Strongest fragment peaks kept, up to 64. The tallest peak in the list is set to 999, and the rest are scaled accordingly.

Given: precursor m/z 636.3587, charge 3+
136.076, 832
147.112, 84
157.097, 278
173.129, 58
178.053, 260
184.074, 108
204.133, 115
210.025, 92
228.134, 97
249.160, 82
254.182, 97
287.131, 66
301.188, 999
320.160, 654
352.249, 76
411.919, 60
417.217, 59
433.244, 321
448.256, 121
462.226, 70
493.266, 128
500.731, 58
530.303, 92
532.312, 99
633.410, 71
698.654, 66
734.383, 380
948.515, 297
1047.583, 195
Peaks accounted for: 301.188 = y3; 136.076 = imm Y; 320.160 = b2; 734.383 = y7; 433.244 = b3; 948.515 = y9; 157.097 = b1; 1047.583 = y10; 448.256 = y4; 204.133 = y2; 532.312 = b4; 228.134 = internal VQ; 147.112 = y1
Peptide matches:
* [Carbamyl]-LYLVQSLVTLSQAFPGK (85%)
Modified residues: carbamylation on the N-terminus; Molecular formula: C89H143N21O25; Bonds covered: 11 of 16; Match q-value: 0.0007; Protein: Exportin-2 (NEMVEDRAFT_v1g185581, A7S4K7)

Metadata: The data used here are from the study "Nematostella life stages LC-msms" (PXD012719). Sample source (organism): Nematostella vectensis. For digestion, trypsin was used. The mass spectrometer used for acquisition was Q Exactive. These are deconvoluted peaks, so an ion of higher charge, the precursor included, can appear at its 1+ m/z.